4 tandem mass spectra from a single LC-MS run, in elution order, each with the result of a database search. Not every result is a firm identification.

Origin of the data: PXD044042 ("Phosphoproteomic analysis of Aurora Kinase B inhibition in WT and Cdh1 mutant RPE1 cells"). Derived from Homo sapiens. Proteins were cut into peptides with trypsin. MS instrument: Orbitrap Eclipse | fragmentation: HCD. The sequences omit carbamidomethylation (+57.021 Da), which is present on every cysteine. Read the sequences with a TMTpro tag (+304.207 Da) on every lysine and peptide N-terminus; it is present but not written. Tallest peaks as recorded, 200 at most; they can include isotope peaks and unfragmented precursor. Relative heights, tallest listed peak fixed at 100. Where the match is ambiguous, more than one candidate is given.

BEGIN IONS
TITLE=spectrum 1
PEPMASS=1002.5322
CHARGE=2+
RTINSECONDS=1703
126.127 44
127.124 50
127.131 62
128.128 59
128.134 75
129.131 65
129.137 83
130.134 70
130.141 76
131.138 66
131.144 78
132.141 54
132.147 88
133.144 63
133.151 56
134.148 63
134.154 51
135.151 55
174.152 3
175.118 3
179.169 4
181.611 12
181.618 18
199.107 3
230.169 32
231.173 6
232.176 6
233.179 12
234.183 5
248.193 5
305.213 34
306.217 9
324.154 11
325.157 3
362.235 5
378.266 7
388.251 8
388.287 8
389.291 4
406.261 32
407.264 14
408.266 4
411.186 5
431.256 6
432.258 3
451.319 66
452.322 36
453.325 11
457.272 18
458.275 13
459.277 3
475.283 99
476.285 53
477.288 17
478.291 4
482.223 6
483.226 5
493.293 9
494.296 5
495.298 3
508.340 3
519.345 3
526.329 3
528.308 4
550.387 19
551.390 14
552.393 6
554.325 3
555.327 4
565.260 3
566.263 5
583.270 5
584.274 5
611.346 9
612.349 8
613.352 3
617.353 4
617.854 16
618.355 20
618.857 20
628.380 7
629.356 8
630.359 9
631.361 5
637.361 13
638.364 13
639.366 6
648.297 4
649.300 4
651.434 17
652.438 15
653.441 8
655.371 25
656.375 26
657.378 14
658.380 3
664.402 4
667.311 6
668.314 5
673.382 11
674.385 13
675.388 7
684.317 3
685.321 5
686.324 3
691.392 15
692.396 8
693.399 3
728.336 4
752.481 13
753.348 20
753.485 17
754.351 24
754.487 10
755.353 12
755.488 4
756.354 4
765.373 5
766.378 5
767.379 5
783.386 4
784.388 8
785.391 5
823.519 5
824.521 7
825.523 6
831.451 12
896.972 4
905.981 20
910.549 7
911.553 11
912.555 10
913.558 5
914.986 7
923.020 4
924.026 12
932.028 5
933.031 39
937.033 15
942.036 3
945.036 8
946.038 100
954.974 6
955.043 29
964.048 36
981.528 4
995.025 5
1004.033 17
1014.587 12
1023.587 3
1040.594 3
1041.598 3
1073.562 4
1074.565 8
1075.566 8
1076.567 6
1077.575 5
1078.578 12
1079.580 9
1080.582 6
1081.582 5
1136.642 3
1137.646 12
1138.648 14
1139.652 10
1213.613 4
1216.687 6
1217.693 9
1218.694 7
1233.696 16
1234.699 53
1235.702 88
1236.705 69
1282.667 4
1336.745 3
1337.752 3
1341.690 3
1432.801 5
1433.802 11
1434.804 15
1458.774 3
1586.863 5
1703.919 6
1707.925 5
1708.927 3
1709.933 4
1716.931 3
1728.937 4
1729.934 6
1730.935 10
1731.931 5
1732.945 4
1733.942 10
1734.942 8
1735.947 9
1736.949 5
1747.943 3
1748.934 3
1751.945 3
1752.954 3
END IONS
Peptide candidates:
* TS(ph)PTPPESATTVK - fair
* TSPT(ph)PPESATTVK - speculative
Ions assigned for the first candidate:
mz,ion
451.319,y1
550.387,y2
651.434,y3
752.481,y4
823.519,y5
910.549,y6
1136.642,y8
1233.696,y9
617.353,y9^2
406.261,b1
475.283,b2-H3PO4
673.382,b4-H3PO4
753.348,b4-H2O
378.266,a1
324.154,internal PPE
411.186,internal PPES
482.223,internal PPESA
583.270,internal PPESAT
305.213,tag ion
126.127,reporter
127.124,reporter
127.131,reporter
128.128,reporter
128.134,reporter
129.131,reporter
129.137,reporter
130.134,reporter
130.141,reporter
131.138,reporter
131.144,reporter
132.141,reporter
132.147,reporter
133.144,reporter
133.151,reporter
134.148,reporter
134.154,reporter
135.151,reporter
306.217,tag ion 13C
325.157,internal PPE 13C
407.264,b1 13C
408.266,b1 13C2
452.322,y1 13C
453.325,y1 13C2
476.285,b2-H3PO4 13C
477.288,b2-H3PO4 13C2
478.291,b2-H3PO4 13C3
551.390,y2 13C
552.393,y2 13C2

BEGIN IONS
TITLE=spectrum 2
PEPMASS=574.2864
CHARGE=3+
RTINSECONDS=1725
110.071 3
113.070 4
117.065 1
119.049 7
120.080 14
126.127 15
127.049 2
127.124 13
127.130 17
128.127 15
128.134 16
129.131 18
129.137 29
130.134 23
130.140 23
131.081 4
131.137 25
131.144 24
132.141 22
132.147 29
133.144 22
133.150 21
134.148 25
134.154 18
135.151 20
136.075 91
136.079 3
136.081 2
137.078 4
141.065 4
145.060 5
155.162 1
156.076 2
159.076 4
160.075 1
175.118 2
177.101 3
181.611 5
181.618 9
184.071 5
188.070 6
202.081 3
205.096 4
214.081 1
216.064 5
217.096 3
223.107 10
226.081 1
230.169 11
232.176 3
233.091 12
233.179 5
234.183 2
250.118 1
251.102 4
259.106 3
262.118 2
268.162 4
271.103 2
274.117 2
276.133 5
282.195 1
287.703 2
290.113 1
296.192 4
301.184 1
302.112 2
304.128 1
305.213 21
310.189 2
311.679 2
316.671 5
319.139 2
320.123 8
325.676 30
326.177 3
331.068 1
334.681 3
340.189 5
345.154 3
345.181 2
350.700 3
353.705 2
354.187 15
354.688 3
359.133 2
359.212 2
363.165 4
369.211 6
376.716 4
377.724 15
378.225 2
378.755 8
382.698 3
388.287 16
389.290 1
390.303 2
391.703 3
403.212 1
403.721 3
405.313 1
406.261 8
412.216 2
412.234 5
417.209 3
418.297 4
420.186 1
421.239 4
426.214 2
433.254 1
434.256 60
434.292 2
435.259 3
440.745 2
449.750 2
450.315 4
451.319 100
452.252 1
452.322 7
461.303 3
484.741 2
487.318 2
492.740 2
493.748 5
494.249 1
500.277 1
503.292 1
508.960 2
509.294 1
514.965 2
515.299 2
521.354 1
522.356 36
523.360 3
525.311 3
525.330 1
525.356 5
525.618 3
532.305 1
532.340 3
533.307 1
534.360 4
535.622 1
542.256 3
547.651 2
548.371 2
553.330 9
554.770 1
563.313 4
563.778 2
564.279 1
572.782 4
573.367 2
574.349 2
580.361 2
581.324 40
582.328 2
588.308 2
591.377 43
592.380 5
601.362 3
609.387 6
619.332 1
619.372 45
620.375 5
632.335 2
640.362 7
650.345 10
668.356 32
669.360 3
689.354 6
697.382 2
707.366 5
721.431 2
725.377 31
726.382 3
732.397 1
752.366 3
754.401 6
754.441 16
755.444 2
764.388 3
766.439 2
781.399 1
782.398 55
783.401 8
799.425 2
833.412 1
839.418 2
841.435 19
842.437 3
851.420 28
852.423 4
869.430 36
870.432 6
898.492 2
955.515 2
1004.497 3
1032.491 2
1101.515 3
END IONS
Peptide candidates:
* EFSGGSYS(ph)AK - firm
Mods: phosphorylation on S8 | Calculated monoisotopic mass: 1719.8366 Da | Order taken from the database: none
Ions assigned:
mz,ion
451.319,y1
522.356,y2
689.354,y3
345.181,y3^2
434.256,b1
581.324,b2
668.356,b3
725.377,b4
782.398,b5
869.430,b6
1032.491,b7
434.292,y1-NH3
591.377,y3-H3PO4
296.192,y3-H3PO4^2
754.441,y4-H3PO4
377.724,y4-H3PO4^2
421.239,y5-H3PO4^2
898.492,y6-H3PO4
449.750,y6-H3PO4^2
955.515,y7-H3PO4
563.313,b2-H2O
650.345,b3-H2O
707.366,b4-H2O
764.388,b5-H2O
851.420,b6-H2O
1101.515,b8-H3PO4
406.261,a1
553.330,a2
640.362,a3
697.382,a4
754.401,a5
841.435,a6
1004.497,a7
117.065,internal SG-CO
127.049,internal SG-H2O
145.060,internal SG
184.071,internal SGG-H2O
202.081,internal SGG
223.107,internal SY-CO
233.091,internal SY-H2O
251.102,internal SY
331.068,internal YS(ph)
120.080,Imm-F
136.075,Imm-Y
305.213,tag ion
126.127,reporter
127.124,reporter
127.130,reporter
128.127,reporter
128.134,reporter
129.131,reporter
129.137,reporter
130.134,reporter
130.140,reporter
131.137,reporter
131.144,reporter
132.141,reporter
132.147,reporter
133.144,reporter
133.150,reporter
134.148,reporter
134.154,reporter
135.151,reporter
137.078,Imm-Y 13C
378.225,y4-H3PO4^2 13C
435.259,b1 13C
452.322,y1 13C
523.360,y2 13C
582.328,b2 13C
592.380,y3-H3PO4 13C
669.360,b3 13C
726.382,b4 13C
755.444,y4-H3PO4 13C
783.401,b5 13C
842.437,a6 13C
852.423,b6-H2O 13C
870.432,b6 13C

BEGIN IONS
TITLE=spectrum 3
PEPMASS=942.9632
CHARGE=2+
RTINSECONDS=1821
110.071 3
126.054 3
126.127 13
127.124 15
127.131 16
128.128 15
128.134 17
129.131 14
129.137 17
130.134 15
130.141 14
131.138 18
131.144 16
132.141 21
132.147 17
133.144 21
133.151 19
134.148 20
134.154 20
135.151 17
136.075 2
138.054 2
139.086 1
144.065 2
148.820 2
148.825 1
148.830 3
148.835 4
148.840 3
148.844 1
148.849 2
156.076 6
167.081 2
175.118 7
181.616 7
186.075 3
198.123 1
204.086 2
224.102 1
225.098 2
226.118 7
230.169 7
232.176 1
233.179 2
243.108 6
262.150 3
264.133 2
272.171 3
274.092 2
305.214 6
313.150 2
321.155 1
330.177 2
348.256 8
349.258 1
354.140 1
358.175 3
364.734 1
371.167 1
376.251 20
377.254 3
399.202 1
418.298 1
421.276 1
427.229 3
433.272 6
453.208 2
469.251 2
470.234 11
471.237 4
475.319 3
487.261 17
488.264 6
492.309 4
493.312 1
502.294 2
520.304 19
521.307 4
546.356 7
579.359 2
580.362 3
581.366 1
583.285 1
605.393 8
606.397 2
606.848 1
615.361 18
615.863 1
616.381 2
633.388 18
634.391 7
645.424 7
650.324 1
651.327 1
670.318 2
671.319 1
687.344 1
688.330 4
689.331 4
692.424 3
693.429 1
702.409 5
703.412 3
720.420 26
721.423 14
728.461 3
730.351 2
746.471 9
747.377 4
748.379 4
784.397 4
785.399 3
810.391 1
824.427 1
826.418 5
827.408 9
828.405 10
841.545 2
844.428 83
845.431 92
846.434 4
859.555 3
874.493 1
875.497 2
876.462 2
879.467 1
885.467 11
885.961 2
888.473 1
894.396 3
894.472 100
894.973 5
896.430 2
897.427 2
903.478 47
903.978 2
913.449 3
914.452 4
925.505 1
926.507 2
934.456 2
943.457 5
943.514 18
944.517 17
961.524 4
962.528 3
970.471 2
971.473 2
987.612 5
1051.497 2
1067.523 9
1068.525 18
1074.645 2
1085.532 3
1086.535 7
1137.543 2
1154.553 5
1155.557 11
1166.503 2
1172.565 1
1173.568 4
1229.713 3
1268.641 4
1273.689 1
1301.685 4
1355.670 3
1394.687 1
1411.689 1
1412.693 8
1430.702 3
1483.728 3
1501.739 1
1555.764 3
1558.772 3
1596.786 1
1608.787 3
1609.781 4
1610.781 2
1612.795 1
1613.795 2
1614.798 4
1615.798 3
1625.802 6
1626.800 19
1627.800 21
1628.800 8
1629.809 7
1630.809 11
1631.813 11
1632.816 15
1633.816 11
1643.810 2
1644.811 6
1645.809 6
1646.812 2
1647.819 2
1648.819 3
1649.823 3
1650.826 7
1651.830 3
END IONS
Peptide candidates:
* AGSISPGS(ph)PPYPQSR - firm
Mods: phosphorylation on S8 | Calculated monoisotopic mass: 1883.9103 Da | Order taken from the database: P6-G7, P12-Q13
Ions assigned:
mz,ion
175.118,y1
262.150,y2
487.261,y4
650.324,y5
747.377,y6
844.428,y7
376.251,b1
433.272,b2
520.304,b3
633.388,b4
720.420,b5
874.493,b7
469.251,y4-H2O
470.234,y4-NH3
730.351,y6-NH3
826.418,y7-H2O
827.408,y7-NH3
913.449,y8-H3PO4
970.471,y9-H3PO4
1067.523,y10-H3PO4
1154.553,y11-H3PO4
1411.689,y14-H3PO4
502.294,b3-H2O
702.409,b5-H2O
348.256,a1
492.309,a3
605.393,a4
692.424,a5
313.150,internal PQS
358.175,internal PPY
583.285,internal PPYPQ
670.318,internal PPYPQS
136.075,Imm-Y
305.214,tag ion
126.127,reporter
127.124,reporter
127.131,reporter
128.128,reporter
128.134,reporter
129.131,reporter
129.137,reporter
130.134,reporter
130.141,reporter
131.138,reporter
131.144,reporter
132.141,reporter
132.147,reporter
133.144,reporter
133.151,reporter
134.148,reporter
134.154,reporter
135.151,reporter
349.258,a1 13C
377.254,b1 13C
471.237,y4-NH3 13C
488.264,y4 13C
493.312,a3 13C
521.307,b3 13C
606.397,a4 13C
634.391,b4 13C
671.319,internal PPYPQS 13C
693.429,a5 13C
703.412,b5-H2O 13C
721.423,b5 13C
828.405,y7-NH3 13C
971.473,y9-H3PO4 13C

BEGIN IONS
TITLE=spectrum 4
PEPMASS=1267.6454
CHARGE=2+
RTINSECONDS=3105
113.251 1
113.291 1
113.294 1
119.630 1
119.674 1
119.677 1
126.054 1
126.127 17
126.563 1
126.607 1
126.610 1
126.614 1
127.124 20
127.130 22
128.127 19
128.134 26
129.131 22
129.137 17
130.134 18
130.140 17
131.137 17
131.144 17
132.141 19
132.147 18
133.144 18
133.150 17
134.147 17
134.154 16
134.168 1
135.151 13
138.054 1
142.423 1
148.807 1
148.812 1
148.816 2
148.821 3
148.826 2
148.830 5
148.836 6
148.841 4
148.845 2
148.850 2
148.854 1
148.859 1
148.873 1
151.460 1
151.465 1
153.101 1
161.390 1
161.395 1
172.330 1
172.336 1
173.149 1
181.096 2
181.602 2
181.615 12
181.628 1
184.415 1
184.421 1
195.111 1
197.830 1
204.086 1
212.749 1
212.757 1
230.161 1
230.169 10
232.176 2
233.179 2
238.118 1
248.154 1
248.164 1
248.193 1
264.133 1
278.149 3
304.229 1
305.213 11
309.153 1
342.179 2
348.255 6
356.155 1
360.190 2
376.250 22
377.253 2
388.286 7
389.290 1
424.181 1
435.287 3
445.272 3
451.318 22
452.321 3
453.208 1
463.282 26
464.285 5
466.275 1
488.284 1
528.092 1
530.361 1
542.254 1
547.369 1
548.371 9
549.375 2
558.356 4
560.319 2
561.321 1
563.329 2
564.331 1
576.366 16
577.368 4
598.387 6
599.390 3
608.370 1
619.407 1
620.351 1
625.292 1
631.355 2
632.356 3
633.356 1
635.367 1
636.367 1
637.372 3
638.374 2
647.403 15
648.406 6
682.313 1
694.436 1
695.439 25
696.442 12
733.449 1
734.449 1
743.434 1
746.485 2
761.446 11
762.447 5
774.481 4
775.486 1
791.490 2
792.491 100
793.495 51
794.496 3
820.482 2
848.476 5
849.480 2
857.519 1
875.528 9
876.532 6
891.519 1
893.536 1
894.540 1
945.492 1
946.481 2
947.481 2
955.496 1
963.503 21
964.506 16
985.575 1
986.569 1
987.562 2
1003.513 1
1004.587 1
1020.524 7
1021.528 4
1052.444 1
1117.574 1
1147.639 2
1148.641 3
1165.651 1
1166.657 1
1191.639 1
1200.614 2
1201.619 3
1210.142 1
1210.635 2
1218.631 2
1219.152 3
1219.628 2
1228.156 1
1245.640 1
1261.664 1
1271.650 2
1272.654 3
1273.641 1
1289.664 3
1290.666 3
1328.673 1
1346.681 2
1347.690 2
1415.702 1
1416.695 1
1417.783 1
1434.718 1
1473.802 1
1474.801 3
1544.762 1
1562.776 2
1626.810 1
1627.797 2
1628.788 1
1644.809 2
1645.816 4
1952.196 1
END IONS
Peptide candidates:
* ASIANSDGPTAGS(ph)QTPPFK - tentative
* ASIANSDGPTAGSQT(ph)PPFK - tentative
Ions assigned for the first candidate:
mz,ion
451.318,y1
598.387,y2
695.439,y3
792.491,y4
893.536,y5
376.250,b1
463.282,b2
576.366,b3
647.403,b4
761.446,b5
848.476,b6
963.503,b7
1020.524,b8
1117.574,b9
1218.631,b10
1289.664,b11
1346.681,b12
774.481,y4-H2O
875.528,y5-H2O
1147.639,y8-H3PO4
1473.802,y12-H3PO4
445.272,b2-H2O
558.356,b3-H2O
743.434,b5-H2O
945.492,b7-H2O
946.481,b7-NH3
1200.614,b10-H2O
1271.650,b11-H2O
1328.673,b12-H2O
1415.702,b13-H3PO4
1644.809,b15-H3PO4
348.255,a1
435.287,a2
548.371,a3
619.407,a4
733.449,a5
820.482,a6
1261.664,a11
195.111,internal PP
342.179,internal PPF
305.213,tag ion
126.127,reporter
127.124,reporter
127.130,reporter
128.127,reporter
128.134,reporter
129.131,reporter
129.137,reporter
130.134,reporter
130.140,reporter
131.137,reporter
131.144,reporter
132.141,reporter
132.147,reporter
133.144,reporter
133.150,reporter
134.147,reporter
134.154,reporter
135.151,reporter
377.253,b1 13C
452.321,y1 13C
464.285,b2 13C
549.375,a3 13C
577.368,b3 13C
599.390,y2 13C
648.406,b4 13C
696.442,y3 13C
734.449,a5 13C
762.447,b5 13C
775.486,y4-H2O 13C
793.495,y4 13C
794.496,y4 13C2
849.480,b6 13C
876.532,y5-H2O 13C
894.540,y5 13C
947.481,b7-NH3 13C
964.506,b7 13C
1021.528,b8 13C
1148.641,y8-H3PO4 13C
1201.619,b10-H2O 13C
1219.628,b10 13C
1272.654,b11-H2O 13C
1290.666,b11 13C
1347.690,b12 13C
1416.695,b13-H3PO4 13C
1645.816,b15-H3PO4 13C